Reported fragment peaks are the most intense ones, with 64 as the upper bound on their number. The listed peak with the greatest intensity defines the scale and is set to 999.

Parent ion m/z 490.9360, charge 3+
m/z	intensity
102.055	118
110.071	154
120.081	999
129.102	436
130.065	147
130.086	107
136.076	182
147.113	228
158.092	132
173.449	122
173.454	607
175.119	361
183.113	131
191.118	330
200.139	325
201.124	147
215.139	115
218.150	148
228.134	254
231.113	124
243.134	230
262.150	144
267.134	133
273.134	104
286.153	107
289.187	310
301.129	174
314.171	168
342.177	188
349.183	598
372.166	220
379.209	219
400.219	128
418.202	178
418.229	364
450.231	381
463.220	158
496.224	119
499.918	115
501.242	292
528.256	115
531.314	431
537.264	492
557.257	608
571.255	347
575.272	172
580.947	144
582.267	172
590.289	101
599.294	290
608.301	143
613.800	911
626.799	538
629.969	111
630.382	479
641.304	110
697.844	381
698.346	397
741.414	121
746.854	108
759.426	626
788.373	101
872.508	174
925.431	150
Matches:
  NINWAIEVLEAAK (0.99)
Mods: none | Error: -1.1 ppm | Matched intensity: 33% | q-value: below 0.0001 | Source protein: Citrate lyase subunit beta (citE, A0AA86ANL9) | Observed mass: 1469.786 Da | Residues the ladder does not order: N1-I2
Fragment matches:
102.055	118	Imm-E
110.071	154	?
120.081	999	?
129.102	436	y1-18
130.065	147	?
130.086	107	y1-17
136.076	182	?
147.113	228	y1
158.092	132	?
173.449	122	?
173.454	607	?
175.119	361	?
183.113	131	?
191.118	330	?
200.139	325	a2
201.124	147	y2-17
215.139	115	?
218.150	148	y2
228.134	254	b2
231.113	124	?
243.134	230	?
262.150	144	?
267.134	133	?
273.134	104	?
286.153	107	?
289.187	310	y3
301.129	174	?
314.171	168	internal-AIE
342.177	188	b3
349.183	598	?
372.166	220	internal-NWA
379.209	219	?
400.219	128	y4-18
418.202	178	?
418.229	364	y4
450.231	381	?
463.220	158	?
496.224	119	?
499.918	115	?
501.242	292	?
528.256	115	b4
531.314	431	y5
537.264	492	?
557.257	608	?
571.255	347	?
575.272	172	?
580.947	144	?
582.267	172	b5-17
590.289	101	?
599.294	290	b5
608.301	143	?
613.800	911	?
626.799	538	?
629.969	111	?
630.382	479	y6
641.304	110	?
697.844	381	?
698.346	397	?
741.414	121	y7-18
746.854	108	?
759.426	626	y7
788.373	101	?
872.508	174	y8
925.431	150	?

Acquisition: Species listed for the study: Sulfurospirillum multivorans and Sulfurospirillum cavolei NBRC 109482. Sample details: material: cells; extract: crude extract, short SDS gel cleanup. Proteins were cut into peptides with trypsin. Instrument: Orbitrap Fusion; fragmentation: HCD.